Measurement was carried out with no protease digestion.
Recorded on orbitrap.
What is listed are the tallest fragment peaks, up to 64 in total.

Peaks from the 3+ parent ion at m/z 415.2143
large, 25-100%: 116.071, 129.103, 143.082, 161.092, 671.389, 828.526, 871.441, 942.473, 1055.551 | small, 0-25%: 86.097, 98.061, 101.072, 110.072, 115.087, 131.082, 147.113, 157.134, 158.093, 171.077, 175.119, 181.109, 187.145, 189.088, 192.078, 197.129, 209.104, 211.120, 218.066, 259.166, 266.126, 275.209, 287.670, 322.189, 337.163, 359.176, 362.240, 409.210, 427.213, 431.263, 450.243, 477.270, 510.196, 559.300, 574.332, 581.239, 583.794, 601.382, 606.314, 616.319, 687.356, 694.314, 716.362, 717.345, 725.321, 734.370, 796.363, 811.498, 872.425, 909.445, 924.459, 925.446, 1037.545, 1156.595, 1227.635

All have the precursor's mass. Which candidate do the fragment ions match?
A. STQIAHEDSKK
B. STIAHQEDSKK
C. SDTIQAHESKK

Choice B, STIAHQEDSKK.

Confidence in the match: very strong
Ion assignments:
- 942.473: y_8
- 871.441: y_7
- 1055.551: y_9
- 129.103: y_1-18
- 161.092: a_2
- 110.072: immonium H
- 86.097: immonium L/I
- 147.113: y_1
- 734.370: y_6
- 189.088: b_2
- 209.104: AH internal
- 1156.595: y_10
- 362.240: y_3
- 924.459: y_8-18
- 606.314: y_5
- 717.345: y_6-17
- 322.189: IAH internal
- 510.196: HQED internal
- 427.213: y_7-18^2
- 1037.545: y_9-18
- 171.077: b_2-18
- 477.270: y_4
- 266.126: HQ internal
- 337.163: AHQ internal
- 925.446: y_8-17
- 101.072: immonium Q
- 181.109: AH-28 internal
- 409.210: precursor-18^3
- 275.209: y_2
- 716.362: y_6-18
- 359.176: y_6-17^2